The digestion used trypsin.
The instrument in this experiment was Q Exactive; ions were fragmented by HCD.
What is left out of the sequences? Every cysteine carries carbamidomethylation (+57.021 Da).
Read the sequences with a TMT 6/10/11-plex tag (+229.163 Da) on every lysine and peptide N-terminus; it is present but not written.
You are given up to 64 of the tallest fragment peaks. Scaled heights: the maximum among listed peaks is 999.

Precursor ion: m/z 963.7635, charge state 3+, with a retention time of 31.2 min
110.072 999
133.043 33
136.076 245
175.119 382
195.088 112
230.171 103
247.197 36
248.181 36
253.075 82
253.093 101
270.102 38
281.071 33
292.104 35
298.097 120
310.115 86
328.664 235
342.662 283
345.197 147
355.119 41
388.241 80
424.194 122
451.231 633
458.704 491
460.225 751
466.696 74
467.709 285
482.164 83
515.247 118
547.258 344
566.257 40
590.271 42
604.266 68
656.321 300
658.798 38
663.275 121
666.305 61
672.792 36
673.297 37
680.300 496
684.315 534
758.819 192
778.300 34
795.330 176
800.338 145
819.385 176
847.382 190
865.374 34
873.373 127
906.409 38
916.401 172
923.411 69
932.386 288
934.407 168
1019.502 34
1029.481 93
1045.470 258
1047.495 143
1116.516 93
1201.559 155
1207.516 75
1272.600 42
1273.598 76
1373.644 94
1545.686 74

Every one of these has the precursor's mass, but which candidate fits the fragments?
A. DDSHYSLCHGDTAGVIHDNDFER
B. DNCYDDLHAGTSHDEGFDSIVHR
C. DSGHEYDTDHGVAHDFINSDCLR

A fits best. The b and y ions that match come to 27 for A, 2 for B and 2 for C.

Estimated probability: 99%
Fragment matches: 175.119: y1 | 451.231: y3 | 566.257: y4 | 680.300: y5 | 795.330: y6 | 932.386: y7 | 466.696: y7(2+) | 1045.470: y8 | 1201.559: y10 | 1272.600: y11 | 1373.644: y12 | 1545.686: y14 | 345.197: b1 | 460.225: b2 | 547.258: b3 | 684.315: b4 | 342.662: b4(2+) | 847.382: b5 | 424.194: b5(2+) | 934.407: b6 | 467.709: b6(2+) | 1047.495: b7 | 1207.516: b8 | 604.266: b8(2+) | 672.792: b9(2+) | 758.819: b11(2+) | 873.373: b14(2+) | 663.275: y5-NH3 | 778.300: y6-NH3 | 666.305: b4-H2O | 916.401: b6-H2O | 458.704: b6-H2O(2+) | 1029.481: b7-H2O | 515.247: b7-H2O(2+) | 800.338: b12-H2O(2+) | 656.321: a4 | 819.385: a5 | 1019.502: a7 | 195.088: internal-HG | 253.093: internal-HD | 270.102: internal-CH-CO | 298.097: internal-CH | 310.115: internal-HGD | 355.119: internal-CHG | 482.164: internal-HDND | 110.072: H immonium | 133.043: C(cam) immonium | 136.076: Y immonium | 230.171: tag ion | 673.297: b9(2+) M+1